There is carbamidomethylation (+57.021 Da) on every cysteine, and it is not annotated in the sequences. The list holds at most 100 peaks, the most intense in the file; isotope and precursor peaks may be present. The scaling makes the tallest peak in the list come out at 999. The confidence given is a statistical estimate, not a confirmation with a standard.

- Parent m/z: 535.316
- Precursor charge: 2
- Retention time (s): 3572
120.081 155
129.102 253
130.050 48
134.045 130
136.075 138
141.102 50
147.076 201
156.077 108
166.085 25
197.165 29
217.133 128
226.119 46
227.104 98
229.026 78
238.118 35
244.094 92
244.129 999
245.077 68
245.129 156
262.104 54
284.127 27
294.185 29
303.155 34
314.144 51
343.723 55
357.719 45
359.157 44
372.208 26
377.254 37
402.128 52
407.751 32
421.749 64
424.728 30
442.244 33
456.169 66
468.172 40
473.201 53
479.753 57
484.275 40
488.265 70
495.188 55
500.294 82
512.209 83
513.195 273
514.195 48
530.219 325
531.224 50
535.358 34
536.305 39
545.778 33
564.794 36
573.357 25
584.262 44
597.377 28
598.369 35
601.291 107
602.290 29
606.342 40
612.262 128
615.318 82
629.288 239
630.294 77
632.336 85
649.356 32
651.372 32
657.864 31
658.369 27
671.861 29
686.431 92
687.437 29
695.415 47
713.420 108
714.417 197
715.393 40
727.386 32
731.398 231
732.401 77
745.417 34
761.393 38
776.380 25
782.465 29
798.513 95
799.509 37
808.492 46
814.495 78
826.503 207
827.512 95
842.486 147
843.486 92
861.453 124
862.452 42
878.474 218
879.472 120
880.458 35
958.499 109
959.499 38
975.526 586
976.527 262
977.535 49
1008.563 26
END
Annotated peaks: y1 at 147.076, y2 at 244.129, b7 at 713.420, b8 at 826.503, y1-17 at 130.050, y2-18 at 226.119, y2-17 at 227.104, b8-18 at 808.492, y2 iso1 at 245.129, b8 iso1 at 827.512
First choice: KTLIEAGLPQ (confidence 0.90)
PTMs: none | Calculated mass: 1068.6179 Da | Species: Homo sapiens | Neutral mass: 1068.617 Da | Residues the ladder does not order: K1-G7
Likely also present: KDDNGVPFVRTIQD, 3+, precursor 535.27. Ions: y1 at 134.045, y2 at 262.104, b3 at 359.157, b4 at 473.201, b5 at 530.219, b6 at 629.288, y5 at 632.336, y6 at 731.398, y7 at 878.474, y8 at 975.526

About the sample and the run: Sampled organism(s): Homo sapiens. Sarkosyl-insoluble pellets from frontal cortex of Alzheimer's disease brains were analysed by quantitative proteomics to measure amyloid-beta and tau peptides and their modifications. All runs are from AD brains; there is no control group. Recorded for this sample: material: frontal cortex; clinical group: Alzheimer's disease. Cleaved with Lys-N. Peptides were fragmented with HCD and the spectra were recorded on Orbitrap Eclipse.